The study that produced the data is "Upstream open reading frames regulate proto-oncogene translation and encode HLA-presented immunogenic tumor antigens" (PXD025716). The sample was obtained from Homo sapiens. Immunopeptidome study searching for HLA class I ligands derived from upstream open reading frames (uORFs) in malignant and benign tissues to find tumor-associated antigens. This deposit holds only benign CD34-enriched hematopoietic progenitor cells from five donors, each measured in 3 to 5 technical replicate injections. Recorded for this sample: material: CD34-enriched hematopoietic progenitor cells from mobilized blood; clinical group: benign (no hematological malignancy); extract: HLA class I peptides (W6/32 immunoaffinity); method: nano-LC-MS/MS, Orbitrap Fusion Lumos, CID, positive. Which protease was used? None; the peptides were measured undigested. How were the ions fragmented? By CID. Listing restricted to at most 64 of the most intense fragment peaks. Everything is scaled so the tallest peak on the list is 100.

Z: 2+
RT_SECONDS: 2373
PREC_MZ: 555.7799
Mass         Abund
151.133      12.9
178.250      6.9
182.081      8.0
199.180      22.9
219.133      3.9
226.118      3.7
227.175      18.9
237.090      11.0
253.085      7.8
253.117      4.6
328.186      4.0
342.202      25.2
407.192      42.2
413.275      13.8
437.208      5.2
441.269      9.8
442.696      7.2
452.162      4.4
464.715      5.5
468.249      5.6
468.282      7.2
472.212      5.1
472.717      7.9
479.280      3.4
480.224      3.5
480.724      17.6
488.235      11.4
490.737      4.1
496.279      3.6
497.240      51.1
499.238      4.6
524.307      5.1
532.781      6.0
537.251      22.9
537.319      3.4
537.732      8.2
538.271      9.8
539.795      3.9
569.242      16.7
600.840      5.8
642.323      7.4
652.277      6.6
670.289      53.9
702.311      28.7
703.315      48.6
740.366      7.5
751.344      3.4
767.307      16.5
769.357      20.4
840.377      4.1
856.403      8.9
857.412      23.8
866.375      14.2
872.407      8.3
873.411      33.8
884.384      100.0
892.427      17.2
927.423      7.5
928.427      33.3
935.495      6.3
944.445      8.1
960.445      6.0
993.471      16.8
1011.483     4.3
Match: LLDKGM[+15.9949]MSTV
How sure: moderate
Other candidates: LLDKGMM[+15.9949]STV (very weak)
These differ only in where the modification sits.
Protein match: Proteasome adapter and scaffold protein ECM29 (ECPAS, Q5VYK3); Location: 1258-1267
Labelled peaks (top candidate):
a2	199.180
y2	219.133
b2	227.175
b3	342.202
y4	437.208
y8++	442.696
b9-H2O++	488.235
b9++	497.240
y9++	499.238
y7-H2O	751.344
y7	769.357
y8-H2O	866.375
y8	884.384
b8	892.427
b9	993.471